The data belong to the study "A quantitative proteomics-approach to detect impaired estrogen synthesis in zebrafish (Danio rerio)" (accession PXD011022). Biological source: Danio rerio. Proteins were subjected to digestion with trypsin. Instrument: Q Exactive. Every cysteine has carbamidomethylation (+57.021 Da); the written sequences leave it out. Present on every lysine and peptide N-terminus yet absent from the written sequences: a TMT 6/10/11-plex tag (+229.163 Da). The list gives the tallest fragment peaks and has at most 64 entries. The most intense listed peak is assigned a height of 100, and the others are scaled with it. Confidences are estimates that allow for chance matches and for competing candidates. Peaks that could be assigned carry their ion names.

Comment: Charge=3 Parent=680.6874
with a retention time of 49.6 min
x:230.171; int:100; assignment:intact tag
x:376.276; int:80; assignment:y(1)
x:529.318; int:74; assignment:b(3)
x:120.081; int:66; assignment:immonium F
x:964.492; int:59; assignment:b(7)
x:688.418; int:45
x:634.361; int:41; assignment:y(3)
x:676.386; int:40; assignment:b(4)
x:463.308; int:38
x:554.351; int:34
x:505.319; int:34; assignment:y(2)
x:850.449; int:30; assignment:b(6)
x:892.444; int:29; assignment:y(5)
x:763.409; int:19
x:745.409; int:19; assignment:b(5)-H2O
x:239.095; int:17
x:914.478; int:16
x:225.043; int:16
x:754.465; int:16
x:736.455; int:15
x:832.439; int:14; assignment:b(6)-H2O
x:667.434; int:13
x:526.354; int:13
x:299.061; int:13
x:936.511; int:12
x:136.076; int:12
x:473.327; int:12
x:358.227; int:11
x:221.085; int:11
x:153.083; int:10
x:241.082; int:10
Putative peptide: LADFSSNLAEEEEK (0.50); alternatively IADFSSNLAEEEEK (0.50)
Mass alone cannot separate the I and L versions.
Precursor neutral mass: 2039.040 Da